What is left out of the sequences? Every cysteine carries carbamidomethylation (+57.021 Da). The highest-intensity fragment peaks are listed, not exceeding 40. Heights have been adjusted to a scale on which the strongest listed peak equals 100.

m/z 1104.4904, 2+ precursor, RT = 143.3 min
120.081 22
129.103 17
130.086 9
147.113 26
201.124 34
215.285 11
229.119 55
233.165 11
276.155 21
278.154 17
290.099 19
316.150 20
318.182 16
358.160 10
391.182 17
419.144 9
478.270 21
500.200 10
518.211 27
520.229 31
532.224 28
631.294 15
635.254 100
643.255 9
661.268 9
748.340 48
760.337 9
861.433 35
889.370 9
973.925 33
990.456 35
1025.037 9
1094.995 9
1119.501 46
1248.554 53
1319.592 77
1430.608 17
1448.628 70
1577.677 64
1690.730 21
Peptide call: VESSDLEEAEEELIDEDEK
How sure: highly likely, 90%
Other contenders: none in contention
Mods: none; Calculated mass: 2206.9489 Da; Protein: Deoxynucleotidyltransferase terminal interacting protein 2 (DNTTIP2, A0A8V0ZY18)
Labelled peaks: y1-H2O 129.103, y1-NH3 130.086, y1 147.113, a2 201.124, b2 229.119, y2 276.155, SSD internal 290.099, b3 316.150, DLE internal 358.160, y3 391.182, ESSD internal 419.144, b5-H2O 500.200, b5 518.211, y4 520.229, b6 631.294, y5 635.254, y6 748.340, b7 760.337, y7 861.433, b8 889.370, y8 990.456, y9 1119.501, y10 1248.554, y11 1319.592, y12-H2O 1430.608, y12 1448.628, y13 1577.677, y14 1690.730

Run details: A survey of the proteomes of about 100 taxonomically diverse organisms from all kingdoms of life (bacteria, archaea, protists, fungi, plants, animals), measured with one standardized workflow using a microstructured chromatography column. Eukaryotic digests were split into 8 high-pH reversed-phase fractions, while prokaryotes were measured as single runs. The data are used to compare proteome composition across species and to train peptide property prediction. Experimental condition: organism: Gallus gallus; fraction: high-pH fraction 7. Digestion enzyme: trypsin. How were the spectra acquired? On Q Exactive, using HCD.